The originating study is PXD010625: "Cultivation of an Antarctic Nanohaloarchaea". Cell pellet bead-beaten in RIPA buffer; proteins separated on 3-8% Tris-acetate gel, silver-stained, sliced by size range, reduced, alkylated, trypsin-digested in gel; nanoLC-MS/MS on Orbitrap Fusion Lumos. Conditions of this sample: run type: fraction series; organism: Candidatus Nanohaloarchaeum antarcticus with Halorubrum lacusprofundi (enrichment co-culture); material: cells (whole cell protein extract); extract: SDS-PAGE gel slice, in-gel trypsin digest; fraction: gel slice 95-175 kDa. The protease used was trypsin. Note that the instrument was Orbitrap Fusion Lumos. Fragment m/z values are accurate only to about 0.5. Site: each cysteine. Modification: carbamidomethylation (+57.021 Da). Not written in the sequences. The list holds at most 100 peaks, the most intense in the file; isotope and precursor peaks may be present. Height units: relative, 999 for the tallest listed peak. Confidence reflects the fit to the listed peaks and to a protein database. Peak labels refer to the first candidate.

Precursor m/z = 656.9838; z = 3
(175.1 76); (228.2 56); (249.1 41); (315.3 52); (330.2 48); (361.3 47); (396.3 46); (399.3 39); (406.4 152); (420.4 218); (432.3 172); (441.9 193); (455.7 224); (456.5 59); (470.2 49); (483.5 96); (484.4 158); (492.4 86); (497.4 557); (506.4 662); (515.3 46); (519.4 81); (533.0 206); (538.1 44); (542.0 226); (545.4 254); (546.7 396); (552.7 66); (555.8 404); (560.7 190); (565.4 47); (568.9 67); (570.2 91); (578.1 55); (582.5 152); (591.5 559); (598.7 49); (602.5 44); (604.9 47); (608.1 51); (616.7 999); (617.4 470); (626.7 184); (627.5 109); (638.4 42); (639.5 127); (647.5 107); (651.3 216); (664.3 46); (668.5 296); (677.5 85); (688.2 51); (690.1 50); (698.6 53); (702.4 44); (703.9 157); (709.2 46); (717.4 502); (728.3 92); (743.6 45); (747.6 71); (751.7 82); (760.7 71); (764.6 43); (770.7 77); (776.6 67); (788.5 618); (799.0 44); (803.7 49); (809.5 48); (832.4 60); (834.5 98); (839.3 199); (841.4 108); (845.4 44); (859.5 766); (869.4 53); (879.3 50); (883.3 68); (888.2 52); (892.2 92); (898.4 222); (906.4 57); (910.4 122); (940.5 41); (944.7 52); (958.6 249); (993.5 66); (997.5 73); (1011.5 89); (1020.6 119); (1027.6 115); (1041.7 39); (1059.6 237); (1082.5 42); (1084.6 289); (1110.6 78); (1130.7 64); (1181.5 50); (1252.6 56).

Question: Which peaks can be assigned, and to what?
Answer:
175.1 → y(1)
361.3 → y(3)
432.3 → y(4)
545.4 → y(5)
717.4 → y(7)
788.5 → y(8)
859.5 → y(9)
958.6 → y(10)
1059.6 → y(11)
1130.7 → y(12)
834.5 → y(16)++
892.2 → y(17)++
702.4 → b(6)
839.3 → b(7)
420.4 → b(7)++
910.4 → b(8)
455.7 → b(8)++
1011.5 → b(9)
506.4 → b(9)++
1110.6 → b(10)
555.8 → b(10)++
1181.5 → b(11)
591.5 → b(11)++
1252.6 → b(12)
626.7 → b(12)++
677.5 → b(13)++
560.7 → b(17)+++
898.4 → b(18)++
940.5 → y(10)-H2O
993.5 → b(9)-H2O
497.4 → b(9)-H2O++
546.7 → b(10)-H2O++
582.5 → b(11)-H2O++
668.5 → b(13)-H2O++
703.9 → b(14)-H2O++
651.3 → p-H2O+++

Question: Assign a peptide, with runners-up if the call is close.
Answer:
#1 GEDDREHATVAATALAADR: 99%

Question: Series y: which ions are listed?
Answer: y1, y3, y4, y5, y7, y8, y9, y10, y11, y12, y16 and y17.

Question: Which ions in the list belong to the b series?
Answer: b6, b7, b8, b9, b10, b11, b12, b13, b17 and b18.

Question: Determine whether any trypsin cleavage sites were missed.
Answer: The chain stayed uncut after R5, which makes 1.

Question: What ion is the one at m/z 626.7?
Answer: m/z 626.7, ion b(12)++, the first 12 residues (GEDDREHATVAA), charge 2+.